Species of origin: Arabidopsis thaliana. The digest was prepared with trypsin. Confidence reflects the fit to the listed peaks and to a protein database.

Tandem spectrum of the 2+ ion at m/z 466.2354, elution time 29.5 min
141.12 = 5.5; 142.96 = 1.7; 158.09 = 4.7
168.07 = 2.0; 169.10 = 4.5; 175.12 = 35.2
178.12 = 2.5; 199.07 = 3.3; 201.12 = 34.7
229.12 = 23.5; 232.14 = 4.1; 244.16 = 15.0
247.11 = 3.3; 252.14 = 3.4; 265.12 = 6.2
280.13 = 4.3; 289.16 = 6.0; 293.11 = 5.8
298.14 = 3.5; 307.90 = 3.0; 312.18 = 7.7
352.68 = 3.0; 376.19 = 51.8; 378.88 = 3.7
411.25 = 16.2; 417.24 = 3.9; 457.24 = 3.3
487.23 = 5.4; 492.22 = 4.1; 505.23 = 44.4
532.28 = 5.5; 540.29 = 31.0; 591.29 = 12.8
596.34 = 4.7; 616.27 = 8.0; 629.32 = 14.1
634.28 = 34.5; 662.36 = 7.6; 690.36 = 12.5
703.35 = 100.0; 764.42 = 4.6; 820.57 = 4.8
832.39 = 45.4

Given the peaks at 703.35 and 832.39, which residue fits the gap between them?
With a residue mass of 129.04, glutamate (E) matches the gap of 129.04.

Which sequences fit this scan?
1. VEYEVHR	99%

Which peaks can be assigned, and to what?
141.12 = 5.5 ?; 142.96 = 1.7 ?; 158.09 = 4.7 y1-NH3
168.07 = 2.0 ?; 169.10 = 4.5 ?; 175.12 = 35.2 y1
178.12 = 2.5 ?; 199.07 = 3.3 ?; 201.12 = 34.7 a2
229.12 = 23.5 b2; 232.14 = 4.1 ?; 244.16 = 15.0 ?
247.11 = 3.3 ?; 252.14 = 3.4 ?; 265.12 = 6.2 internal EY-CO
280.13 = 4.3 ?; 289.16 = 6.0 ?; 293.11 = 5.8 internal EY
298.14 = 3.5 ?; 307.90 = 3.0 ?; 312.18 = 7.7 y2
352.68 = 3.0 ?; 376.19 = 51.8 ?; 378.88 = 3.7 ?
411.25 = 16.2 y3; 417.24 = 3.9 ?; 457.24 = 3.3 ?
487.23 = 5.4 ?; 492.22 = 4.1 ?; 505.23 = 44.4 ?
532.28 = 5.5 ?; 540.29 = 31.0 y4; 591.29 = 12.8 ?
596.34 = 4.7 ?; 616.27 = 8.0 ?; 629.32 = 14.1 ?
634.28 = 34.5 ?; 662.36 = 7.6 ?; 690.36 = 12.5 ?
703.35 = 100.0 y5; 764.42 = 4.6 ?; 820.57 = 4.8 ?
832.39 = 45.4 y6

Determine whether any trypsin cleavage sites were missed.
No missed sites.